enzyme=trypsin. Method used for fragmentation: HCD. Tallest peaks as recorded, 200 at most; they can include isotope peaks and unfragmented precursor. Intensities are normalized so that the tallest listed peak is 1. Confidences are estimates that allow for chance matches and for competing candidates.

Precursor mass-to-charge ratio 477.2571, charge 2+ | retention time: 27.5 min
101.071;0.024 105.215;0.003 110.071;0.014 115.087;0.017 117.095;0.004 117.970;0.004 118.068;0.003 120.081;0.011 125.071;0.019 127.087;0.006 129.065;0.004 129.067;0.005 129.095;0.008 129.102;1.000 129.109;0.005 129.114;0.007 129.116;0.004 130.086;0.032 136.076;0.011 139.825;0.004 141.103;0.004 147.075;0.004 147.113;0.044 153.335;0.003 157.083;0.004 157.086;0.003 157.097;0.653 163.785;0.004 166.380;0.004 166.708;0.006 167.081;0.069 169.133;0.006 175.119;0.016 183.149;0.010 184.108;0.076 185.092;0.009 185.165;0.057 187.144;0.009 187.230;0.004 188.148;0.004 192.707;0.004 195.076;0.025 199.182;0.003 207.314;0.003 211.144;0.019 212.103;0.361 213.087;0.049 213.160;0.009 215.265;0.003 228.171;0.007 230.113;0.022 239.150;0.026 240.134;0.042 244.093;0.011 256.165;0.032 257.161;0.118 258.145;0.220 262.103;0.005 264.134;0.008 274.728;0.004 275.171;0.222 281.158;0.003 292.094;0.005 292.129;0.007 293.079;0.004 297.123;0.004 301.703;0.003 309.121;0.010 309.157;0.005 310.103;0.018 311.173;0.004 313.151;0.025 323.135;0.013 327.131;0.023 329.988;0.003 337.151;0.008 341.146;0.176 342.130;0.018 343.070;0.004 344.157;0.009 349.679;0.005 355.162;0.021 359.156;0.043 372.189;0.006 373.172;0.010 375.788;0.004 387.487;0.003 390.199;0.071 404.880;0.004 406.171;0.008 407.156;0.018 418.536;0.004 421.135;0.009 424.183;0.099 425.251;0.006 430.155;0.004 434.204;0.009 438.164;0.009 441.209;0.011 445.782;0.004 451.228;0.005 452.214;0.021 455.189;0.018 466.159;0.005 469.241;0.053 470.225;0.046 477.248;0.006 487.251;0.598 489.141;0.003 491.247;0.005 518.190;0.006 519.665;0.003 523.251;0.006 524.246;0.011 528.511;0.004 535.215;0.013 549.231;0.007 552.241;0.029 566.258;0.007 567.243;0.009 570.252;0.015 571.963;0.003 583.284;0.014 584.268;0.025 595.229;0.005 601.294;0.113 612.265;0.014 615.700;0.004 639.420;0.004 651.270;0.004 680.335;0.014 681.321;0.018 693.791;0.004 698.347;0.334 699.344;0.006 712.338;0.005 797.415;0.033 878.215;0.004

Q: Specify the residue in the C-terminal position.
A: K = lysine.

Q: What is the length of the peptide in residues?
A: The peptide is 8 residues long.

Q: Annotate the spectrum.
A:
- imm. Q, 101.071
- a1, 129.102
- y1-NH3, 130.086
- y1, 147.113
- b1, 157.097
- int(PN-CO), 184.108
- int(PD-CO), 185.092
- int(PN), 212.103
- int(PD), 213.087
- a2, 228.171
- int(DQ), 244.093
- b2, 256.165
- y2-H2O, 257.161
- y2-NH3, 258.145
- y2, 275.171
- int(PNP), 309.157
- int(VPN), 311.173
- int(NPD), 327.131
- int(PDQ), 341.146
- y6 2+, 349.679
- y3-H2O, 372.189
- y3-NH3, 373.172
- y3, 390.199
- int(PNPD), 424.183
- int(NPDQ), 455.189
- y4-H2O, 469.241
- y4-NH3, 470.225
- y4, 487.251
- int(PNPDQ), 552.241
- y5-H2O, 583.284
- y5-NH3, 584.268
- y5, 601.294
- y6-H2O, 680.335
- y6-NH3, 681.321
- y6, 698.347
- y6 M+1, 699.344
- y7, 797.415

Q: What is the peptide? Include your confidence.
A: (carb)-LVPNPDQK 99%